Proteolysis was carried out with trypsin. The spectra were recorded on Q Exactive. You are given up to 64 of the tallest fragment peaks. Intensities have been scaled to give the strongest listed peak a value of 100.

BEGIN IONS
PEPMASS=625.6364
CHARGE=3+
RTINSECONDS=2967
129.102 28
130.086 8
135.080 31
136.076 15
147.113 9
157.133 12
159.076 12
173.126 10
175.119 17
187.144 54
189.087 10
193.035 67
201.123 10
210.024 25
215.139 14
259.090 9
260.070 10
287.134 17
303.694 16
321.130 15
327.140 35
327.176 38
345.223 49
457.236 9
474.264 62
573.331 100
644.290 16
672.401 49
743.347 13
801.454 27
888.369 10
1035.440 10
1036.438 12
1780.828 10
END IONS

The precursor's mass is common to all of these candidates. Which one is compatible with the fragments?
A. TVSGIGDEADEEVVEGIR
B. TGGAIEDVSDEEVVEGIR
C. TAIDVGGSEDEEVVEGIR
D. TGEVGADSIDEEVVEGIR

B, TGGAIEDVSDEEVVEGIR. Matched b and y fragment ions: 7 for A, 10 for B, 6 for C and 7 for D.

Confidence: 0.99
Marked peaks:
175.12	y1
345.22	y3
474.26	y4
573.33	y5
672.40	y6
801.45	y7
159.08	b2
287.13	b4
644.29	b7
743.35	b8
457.24	y4-NH3
259.09	int EE